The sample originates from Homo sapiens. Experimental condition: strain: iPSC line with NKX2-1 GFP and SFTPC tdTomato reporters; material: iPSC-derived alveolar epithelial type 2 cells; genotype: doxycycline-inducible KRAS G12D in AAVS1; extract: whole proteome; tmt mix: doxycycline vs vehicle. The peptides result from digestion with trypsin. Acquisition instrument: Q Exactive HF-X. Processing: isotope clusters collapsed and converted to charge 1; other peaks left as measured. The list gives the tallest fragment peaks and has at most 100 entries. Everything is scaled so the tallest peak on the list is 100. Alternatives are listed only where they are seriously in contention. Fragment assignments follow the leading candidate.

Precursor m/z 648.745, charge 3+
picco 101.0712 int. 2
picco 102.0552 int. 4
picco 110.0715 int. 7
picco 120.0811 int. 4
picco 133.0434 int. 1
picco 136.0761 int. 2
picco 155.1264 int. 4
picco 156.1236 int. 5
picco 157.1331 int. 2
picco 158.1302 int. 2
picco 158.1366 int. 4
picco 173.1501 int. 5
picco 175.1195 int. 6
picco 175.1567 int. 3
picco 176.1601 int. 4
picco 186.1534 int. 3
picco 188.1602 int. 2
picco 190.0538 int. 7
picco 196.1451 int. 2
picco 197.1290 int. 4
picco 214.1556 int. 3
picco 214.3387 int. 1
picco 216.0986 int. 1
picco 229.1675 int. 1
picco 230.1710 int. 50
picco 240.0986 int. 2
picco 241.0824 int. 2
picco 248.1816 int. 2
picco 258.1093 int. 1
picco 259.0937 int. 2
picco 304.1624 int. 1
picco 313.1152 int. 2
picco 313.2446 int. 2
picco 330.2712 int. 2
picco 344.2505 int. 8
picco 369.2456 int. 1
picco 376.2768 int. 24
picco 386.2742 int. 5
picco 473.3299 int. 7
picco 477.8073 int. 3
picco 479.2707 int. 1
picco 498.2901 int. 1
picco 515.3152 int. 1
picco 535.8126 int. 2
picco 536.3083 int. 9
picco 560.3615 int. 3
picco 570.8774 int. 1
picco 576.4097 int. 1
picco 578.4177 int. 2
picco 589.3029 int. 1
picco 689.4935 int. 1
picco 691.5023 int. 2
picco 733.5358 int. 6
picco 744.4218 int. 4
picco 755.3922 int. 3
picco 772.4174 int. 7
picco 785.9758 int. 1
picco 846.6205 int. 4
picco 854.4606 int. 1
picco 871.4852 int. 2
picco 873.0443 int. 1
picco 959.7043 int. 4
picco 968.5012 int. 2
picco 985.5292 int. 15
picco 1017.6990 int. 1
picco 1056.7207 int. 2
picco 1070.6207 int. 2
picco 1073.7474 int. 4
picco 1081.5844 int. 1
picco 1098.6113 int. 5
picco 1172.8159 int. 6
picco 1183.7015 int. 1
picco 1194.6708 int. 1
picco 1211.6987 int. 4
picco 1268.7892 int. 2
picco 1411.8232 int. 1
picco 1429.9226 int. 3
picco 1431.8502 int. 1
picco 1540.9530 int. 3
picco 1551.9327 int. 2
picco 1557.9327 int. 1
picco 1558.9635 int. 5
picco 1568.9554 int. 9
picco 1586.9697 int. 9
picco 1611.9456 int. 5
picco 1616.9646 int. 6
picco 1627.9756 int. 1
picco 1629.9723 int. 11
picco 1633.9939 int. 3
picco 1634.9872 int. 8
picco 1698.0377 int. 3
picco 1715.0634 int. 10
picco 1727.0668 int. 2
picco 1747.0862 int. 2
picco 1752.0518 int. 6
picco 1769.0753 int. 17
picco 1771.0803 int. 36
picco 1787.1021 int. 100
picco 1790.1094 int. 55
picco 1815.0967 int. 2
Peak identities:
376.2768: y(1)
733.5358: y(2)
846.6205: y(3)
959.7043: y(4)
1073.7474: y(5)
1172.8159: y(6)
1429.9226: y(8)
1558.9635: y(9)
386.2742: b(1)
515.3152: b(2)
772.4174: b(4)
871.4852: b(5)
985.5292: b(6)
1098.6113: b(7)
1211.6987: b(8)
1568.9554: b(9)
1056.7207: y(5)-NH3
1540.9530: y(9)-H2O
498.2901: b(2)-NH3
755.3922: b(4)-NH3
854.4606: b(5)-NH3
968.5012: b(6)-NH3
1081.5844: b(7)-NH3
1194.6708: b(8)-NH3
1551.9327: b(9)-NH3
744.4218: a(4)
1070.6207: a(7)
1183.7015: a(8)
101.0712: immonium Q
102.0552: immonium E
230.1710: whole tag
Candidates:
1. (+229.16)-REQEVNILK(+229.16)K(+229.16) - confident
PTMs: a TMT 6/10/11-plex tag on the N-terminus, a TMT 6/10/11-plex tag on K9 and a TMT 6/10/11-plex tag on K10
Calculated monoisotopic mass: 1943.2136 Da
Intensity explained: 30%
Cleavages seen: 8 of 9
Source protein: Myosin-9 (MYH9, P35579)
Species: Homo sapiens
Precursor neutral mass: 1943.213 Da